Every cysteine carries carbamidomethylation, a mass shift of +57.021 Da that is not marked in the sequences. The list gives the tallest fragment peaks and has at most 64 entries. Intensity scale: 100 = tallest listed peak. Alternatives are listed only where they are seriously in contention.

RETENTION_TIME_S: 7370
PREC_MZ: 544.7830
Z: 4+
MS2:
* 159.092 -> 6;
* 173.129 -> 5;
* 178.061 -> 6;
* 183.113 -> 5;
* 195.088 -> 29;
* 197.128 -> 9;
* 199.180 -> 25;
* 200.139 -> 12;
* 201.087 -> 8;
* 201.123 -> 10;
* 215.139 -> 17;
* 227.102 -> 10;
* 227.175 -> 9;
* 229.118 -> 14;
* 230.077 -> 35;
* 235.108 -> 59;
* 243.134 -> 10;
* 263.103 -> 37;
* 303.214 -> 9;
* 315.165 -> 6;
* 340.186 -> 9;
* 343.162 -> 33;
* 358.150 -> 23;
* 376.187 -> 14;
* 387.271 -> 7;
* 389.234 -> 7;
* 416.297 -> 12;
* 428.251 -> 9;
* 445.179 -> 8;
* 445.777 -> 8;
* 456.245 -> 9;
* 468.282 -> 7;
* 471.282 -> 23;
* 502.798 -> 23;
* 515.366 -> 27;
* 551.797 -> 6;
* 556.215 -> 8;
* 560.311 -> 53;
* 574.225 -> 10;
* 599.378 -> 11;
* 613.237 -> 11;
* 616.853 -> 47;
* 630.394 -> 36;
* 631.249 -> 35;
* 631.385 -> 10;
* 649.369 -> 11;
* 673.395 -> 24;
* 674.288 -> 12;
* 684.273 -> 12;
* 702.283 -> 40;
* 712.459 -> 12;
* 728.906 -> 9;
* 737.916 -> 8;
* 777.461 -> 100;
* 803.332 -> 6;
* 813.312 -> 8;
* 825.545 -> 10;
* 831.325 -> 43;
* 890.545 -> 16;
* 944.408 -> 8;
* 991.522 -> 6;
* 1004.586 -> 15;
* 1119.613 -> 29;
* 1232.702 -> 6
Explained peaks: 303.214 = y(2), 416.297 = y(3), 515.366 = y(4), 630.394 = y(5), 777.461 = y(6), 389.234 = y(6)^2, 890.545 = y(7), 445.777 = y(7)^2, 1004.586 = y(8), 502.798 = y(8)^2, 1119.613 = y(9), 560.311 = y(9)^2, 1232.702 = y(10), 616.853 = y(10)^2, 673.395 = y(11)^2, 737.916 = y(12)^2, 991.522 = y(17)^2, 195.088 = b(2), 358.150 = b(3), 445.179 = b(4), 574.225 = b(5), 631.249 = b(6), 702.283 = b(7), 831.325 = b(8), 944.408 = b(9), 200.139 = y(3)-NH3^2, 551.797 = y(9)-NH3^2, 728.906 = y(12)-H2O^2, 556.215 = b(5)-H2O, 613.237 = b(6)-H2O, 684.273 = b(7)-H2O, 813.312 = b(8)-H2O, 674.288 = a(7), 803.332 = a(8), 199.180 = LI-CO internal, 201.087 = AE internal, 201.123 = ID-CO internal, 215.139 = EL-CO internal, 227.175 = LI internal, 229.118 = ID internal, 230.077 = DN internal, 235.108 = FD-CO internal, 243.134 = EL internal, 263.103 = FD internal, 343.162 = IDN internal, 376.187 = IFD internal, 456.245 = LIDN internal
Possible identities: {"GHYSEGAELIDNIFDVLRK": "99%"}
Elemental formula: C97H150N26O31
Monoisotopic mass: 2175.0960 Da
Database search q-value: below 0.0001
Protein match: Tubulin beta chain (NEMVEDRAFT_v1g196813, A7RGG3)
Order not fixed by the main ion series: G1-H2, R18-K19

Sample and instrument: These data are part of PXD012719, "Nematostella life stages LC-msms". Derived from Nematostella vectensis. Proteolytic enzyme: trypsin. MS/MS on Q Exactive, fragmentation by HCD.